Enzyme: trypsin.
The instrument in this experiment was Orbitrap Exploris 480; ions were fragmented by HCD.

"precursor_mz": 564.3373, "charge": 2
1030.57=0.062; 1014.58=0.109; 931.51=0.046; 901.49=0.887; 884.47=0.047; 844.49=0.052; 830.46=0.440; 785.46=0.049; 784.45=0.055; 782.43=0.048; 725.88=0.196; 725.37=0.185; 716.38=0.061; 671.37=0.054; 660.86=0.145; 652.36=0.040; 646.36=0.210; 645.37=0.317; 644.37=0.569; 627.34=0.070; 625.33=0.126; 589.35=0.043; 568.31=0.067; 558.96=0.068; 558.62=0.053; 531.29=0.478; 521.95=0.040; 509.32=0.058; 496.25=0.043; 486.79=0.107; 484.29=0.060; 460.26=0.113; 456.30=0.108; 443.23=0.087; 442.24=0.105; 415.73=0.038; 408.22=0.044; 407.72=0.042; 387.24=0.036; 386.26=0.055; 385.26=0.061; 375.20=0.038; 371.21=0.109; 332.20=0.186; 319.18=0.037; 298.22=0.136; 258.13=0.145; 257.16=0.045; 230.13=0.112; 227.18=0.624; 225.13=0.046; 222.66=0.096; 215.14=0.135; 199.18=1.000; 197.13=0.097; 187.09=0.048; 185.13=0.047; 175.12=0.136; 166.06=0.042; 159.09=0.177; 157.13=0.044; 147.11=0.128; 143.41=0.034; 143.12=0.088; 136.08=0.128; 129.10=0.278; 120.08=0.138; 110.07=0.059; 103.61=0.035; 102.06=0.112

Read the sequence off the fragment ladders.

A neutral mass of 1126.660 Da follows from the precursor at m/z 564.3373 with charge 2+.

y ladder, read from the C-terminal end, beginning with water plus a proton (19.018):
y1 147.11: +128.09 = K
y3 332.20: +185.09 = perhaps A + N, or G + Q (order unknown)
y4 460.26: +128.06 = Q
y5 531.29: +71.03 = A
y6 644.37: +113.08 = L/I
y7 830.46: +186.09 = W
y8 901.49: +71.03 = A
y9 1014.58: +113.09 = L/I
Going from the last y ion to the whole peptide (MH+): 113.09 = L/I

Start at 1.007 (a proton) and follow the b series from the N-terminus:
b2 227.18: +226.17 = possibly L/I + L/I
b3 298.22: +71.04 = A
b4 484.29: +186.07 = W

That gives LLAWLAQ(185.09 Da)K; these steps do not settle the rest. L = Leu or Ile.

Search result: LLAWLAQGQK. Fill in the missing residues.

185.09 = GQ (calculated 185.080)
Total: 1126.650 Da calculated, 1126.660 Da from the precursor.

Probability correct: 99%
Peak assignments: y1-18 = 129.10, y1 = 147.11, internal LA-28 = 157.13, immonium W = 159.09, internal LA = 185.13, a2 = 199.18, b2 = 227.18, internal AW-28 = 230.13, y2-18 = 257.16, internal AW = 258.13, b3 = 298.22, y3 = 332.20, internal LAW = 371.21, y7^2 = 415.73, y4-18 = 442.24, y4-17 = 443.23, a4 = 456.30, y4 = 460.26, b4 = 484.29, y5 = 531.29, y6-17 = 627.34, y6 = 644.37, y7 = 830.46, y8-17 = 884.47, y8 = 901.49, y9 = 1014.58